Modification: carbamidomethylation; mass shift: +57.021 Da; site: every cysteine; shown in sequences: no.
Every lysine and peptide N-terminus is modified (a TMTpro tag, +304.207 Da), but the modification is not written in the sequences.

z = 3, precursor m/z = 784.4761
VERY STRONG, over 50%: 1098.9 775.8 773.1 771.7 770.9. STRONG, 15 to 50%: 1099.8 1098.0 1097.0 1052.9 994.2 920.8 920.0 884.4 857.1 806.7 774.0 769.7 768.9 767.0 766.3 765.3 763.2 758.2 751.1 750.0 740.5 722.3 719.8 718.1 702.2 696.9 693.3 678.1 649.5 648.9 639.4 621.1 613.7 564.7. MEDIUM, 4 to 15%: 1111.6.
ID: KNIYLNSGLTSTK
Confidence: 0.99
Also possible: none
Mods: only the fixed ones
Theoretical neutral mass: 2350.4042 Da
Bonds covered: 6 of 12
Labelled peaks:
b9^2	806.7
b8^2	750.0
b10^2	857.1
y4	740.5
b5^2	621.1
b4^2	564.7
y3	639.4
b6^2	678.1
y8	1111.6

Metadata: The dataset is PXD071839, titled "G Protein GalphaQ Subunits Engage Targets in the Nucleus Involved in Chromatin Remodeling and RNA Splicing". Sample origin: Homo sapiens. Sample conditions: strain: HEK293A; material: cells; extract: streptavidin pulldown of biotinylated proteins; multiplexed conditions: Galphaq(Q209L)-TurboID, Galphaq(wild type)-TurboID, TurboID-CaaX control. Cleaved with trypsin. Fragment spectra were generated by CID and measured on Orbitrap Fusion. The fragment scans are low resolution (about ±0.5 m/z).